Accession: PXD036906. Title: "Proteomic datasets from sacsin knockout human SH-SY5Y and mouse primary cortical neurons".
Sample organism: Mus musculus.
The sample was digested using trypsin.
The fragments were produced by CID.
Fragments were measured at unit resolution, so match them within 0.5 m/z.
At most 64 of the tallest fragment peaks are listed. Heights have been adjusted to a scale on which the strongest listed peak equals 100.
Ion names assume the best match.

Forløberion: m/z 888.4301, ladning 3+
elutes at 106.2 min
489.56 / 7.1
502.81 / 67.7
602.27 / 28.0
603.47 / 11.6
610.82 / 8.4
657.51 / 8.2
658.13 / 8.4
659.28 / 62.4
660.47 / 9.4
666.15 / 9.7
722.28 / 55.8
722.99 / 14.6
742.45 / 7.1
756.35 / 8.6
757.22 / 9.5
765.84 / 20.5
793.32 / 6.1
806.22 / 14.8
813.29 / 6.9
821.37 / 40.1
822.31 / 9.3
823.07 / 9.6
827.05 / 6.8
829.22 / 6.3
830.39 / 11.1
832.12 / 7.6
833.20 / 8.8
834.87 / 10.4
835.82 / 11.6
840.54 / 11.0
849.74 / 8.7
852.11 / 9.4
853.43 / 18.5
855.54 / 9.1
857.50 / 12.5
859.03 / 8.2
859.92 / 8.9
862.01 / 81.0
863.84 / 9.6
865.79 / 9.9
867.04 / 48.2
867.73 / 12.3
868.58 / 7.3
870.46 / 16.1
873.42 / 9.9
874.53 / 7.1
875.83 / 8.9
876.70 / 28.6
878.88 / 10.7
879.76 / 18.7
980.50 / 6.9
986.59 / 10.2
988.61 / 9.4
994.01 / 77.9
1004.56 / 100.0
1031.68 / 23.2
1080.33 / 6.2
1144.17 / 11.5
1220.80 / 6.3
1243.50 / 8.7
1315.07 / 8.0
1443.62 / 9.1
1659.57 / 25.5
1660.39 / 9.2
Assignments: 602.27: y3 +PEK[TMT6plex]; 659.28: y4 +G; 806.22: y5 +F; 1004.56: y7 +PT; 502.81: y7++; 610.82: y9++ +SE; 666.15: b4; 813.29: b5 +F; 1243.50: b9; 658.13: b10++ +A; 1443.62: b11 +E; 722.28: b11++; 765.84: b12++ +S; 1659.57: b13 +E; 830.39: b13++; 878.88: b14++ +P; 1031.68: b17++ +TFG; 873.42: y14-H2O++; 821.37: b13-H2O++; 994.01: b16-H2O++; 660.47: y4 M+1; 1660.39: b13 M+1
Call: [TMT6plex]-DSAYFSDLDAESEPTFGPEK[TMT6plex] (0.99)
Modifications: a TMT 6/10/11-plex tag on the N-terminus and a TMT 6/10/11-plex tag on K20
Chemical formula: C113[13C]8H177N23[15N]2O42
Monoisotopic mass: 2662.2692 Da
Error: -0.3 ppm
Share of listed intensity explained: 54%
Organism: Mus musculus
Observed mass: 2662.268 Da
Stretches of unproven order: D1-Y4, S6-D9, P18-K20